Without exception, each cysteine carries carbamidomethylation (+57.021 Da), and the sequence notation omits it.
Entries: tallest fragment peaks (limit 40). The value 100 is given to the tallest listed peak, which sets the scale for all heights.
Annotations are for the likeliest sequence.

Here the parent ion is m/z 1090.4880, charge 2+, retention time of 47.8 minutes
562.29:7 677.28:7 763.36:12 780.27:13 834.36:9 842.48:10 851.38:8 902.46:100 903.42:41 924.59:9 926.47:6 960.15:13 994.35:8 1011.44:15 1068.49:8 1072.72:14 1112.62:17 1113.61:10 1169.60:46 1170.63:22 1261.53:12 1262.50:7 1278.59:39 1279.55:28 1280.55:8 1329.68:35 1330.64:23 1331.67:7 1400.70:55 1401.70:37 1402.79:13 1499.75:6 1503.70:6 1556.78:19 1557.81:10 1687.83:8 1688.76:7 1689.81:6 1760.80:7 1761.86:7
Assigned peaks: 562.29 is y6, 677.28 is y7, 763.36 is b7-NH3, 780.27 is b7, 834.36 is b8-NH3, 851.38 is b8, 902.46 is y10, 903.42 is y10 M+1, 924.59 is y19 2+, 960.15 is y20 2+, 994.35 is b9-NH3, 1011.44 is b9, 1068.49 is b10, 1112.62 is y12, 1113.61 is y12 M+1, 1169.60 is y13, 1170.63 is y13 M+1, 1261.53 is b12-NH3, 1262.50 is b12-NH3 M+1, 1278.59 is b12, 1279.55 is b12 M+1, 1329.68 is y14, 1330.64 is y14 M+1, 1400.70 is y15, 1401.70 is y15 M+1, 1499.75 is y16, 1503.70 is b15, 1556.78 is y17, 1557.81 is y17 M+1, 1687.83 is y18, 1688.76 is y18 M+1, 1760.80 is b18, 1761.86 is b18 M+1
Best candidate: NFACMGVACGPLPGADAASTGR
Confidence: 99%
Chemical formula: C89H142N28O30S3
Calculated mass: 2178.9609 Da
Intensity explained: 91%
Bond coverage: 13 of 21
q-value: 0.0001

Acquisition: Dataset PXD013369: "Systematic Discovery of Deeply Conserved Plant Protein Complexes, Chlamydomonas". The sample was prepared from Chlamydomonas reinhardtii. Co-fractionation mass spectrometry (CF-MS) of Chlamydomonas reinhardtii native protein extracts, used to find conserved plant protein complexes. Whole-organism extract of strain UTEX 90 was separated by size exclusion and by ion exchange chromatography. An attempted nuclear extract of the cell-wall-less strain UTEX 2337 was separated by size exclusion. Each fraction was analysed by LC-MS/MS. Experimental condition: run type: fraction series; material: whole cells; fraction: 50. Cleavage enzyme: trypsin. Which fragmentation method? CID. Fragments were measured at unit resolution, so match them within 0.5 m/z.